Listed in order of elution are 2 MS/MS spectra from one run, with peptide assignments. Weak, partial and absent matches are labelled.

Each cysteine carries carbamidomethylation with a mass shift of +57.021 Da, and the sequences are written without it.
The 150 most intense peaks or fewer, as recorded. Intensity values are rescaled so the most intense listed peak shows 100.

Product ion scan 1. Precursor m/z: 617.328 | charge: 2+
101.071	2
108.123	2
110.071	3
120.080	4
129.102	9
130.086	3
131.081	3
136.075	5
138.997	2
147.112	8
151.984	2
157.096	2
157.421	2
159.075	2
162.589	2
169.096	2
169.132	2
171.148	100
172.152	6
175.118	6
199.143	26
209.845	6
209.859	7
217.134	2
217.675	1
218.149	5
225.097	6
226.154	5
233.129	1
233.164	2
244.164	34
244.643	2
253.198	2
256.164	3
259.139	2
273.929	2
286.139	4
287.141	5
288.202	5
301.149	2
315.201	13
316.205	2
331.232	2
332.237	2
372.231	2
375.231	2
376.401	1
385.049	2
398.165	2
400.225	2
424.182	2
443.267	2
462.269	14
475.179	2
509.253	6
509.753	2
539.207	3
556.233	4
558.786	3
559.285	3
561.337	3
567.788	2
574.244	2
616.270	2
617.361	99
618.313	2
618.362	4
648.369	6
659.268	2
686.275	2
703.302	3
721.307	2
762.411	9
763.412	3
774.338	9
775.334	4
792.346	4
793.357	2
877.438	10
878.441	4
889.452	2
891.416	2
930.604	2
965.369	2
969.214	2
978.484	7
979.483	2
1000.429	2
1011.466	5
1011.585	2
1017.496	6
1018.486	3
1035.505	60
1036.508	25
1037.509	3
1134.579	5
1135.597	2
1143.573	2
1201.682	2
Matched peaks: no ion series assigned
Best hit: unknown

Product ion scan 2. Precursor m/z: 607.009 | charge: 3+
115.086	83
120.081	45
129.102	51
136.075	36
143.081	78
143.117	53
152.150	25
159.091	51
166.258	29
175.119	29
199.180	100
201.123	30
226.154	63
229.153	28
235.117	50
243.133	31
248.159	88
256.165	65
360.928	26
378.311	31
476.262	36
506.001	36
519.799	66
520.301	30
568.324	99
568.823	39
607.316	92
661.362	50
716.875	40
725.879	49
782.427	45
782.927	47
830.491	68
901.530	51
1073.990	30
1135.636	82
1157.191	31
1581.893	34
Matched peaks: no ion series assigned
Best hit: none found

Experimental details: The sample was obtained from Actinia fragacea. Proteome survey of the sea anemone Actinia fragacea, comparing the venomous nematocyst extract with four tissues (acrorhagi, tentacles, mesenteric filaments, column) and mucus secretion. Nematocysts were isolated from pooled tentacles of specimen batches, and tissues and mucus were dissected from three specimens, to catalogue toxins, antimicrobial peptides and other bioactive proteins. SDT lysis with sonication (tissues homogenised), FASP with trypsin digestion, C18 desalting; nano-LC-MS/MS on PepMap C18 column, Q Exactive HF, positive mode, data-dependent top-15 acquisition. Sample details: extract: SDT buffer protein extract, trypsin digest. The sample was digested using trypsin. Source instrument: Q Exactive HF.